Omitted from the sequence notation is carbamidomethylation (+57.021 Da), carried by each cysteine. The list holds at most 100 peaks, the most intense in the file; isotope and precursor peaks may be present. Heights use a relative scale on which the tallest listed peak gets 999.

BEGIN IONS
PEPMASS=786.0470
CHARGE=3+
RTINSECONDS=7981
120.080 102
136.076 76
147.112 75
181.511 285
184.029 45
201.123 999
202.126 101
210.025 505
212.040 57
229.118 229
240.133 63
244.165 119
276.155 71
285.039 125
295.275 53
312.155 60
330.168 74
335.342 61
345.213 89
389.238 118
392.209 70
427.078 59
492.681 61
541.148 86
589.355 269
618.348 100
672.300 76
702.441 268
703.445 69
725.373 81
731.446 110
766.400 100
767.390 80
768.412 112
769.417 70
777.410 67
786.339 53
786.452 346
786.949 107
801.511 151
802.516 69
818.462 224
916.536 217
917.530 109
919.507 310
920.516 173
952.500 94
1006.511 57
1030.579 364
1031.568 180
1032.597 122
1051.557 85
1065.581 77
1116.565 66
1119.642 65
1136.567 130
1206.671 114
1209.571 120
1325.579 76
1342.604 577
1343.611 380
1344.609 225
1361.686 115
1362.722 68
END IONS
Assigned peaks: 147.112 [y1], 201.123 [a2], 202.126 [a2 iso1], 229.118 [b2], 244.165 [y2], 312.155 [b3-18], 330.168 [b3], 345.213 [y3], 618.348 [y6], 818.462 [y8], 919.507 [y9], 920.516 [y9 iso1], 1032.597 [y10], 1119.642 [y11], 1206.671 [y12]
Sequence: DLTDTLMDNMSSLTSLSVSTPK, 99%
Mods: none
Chemical formula: C97H166N24O39S2
Mass error: +0.3 ppm
Protein match: SCY1-like protein 2 (SCYL2, Q6P3W7)
Residues: 718-739
Precursor neutral mass: 2355.119 Da
Stretches of unproven order: D1-L2, D4-M10, S15-L16, S17-S19

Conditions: The sample was taken from Homo sapiens. Conditions of this sample: strain: HEK293T; material: cells; genotype: overexpression of FLAG-tagged LARS; extract: anti-FLAG affinity purification, in-gel digest of LARS band. Protease: trypsin. The spectra were recorded on Orbitrap Eclipse.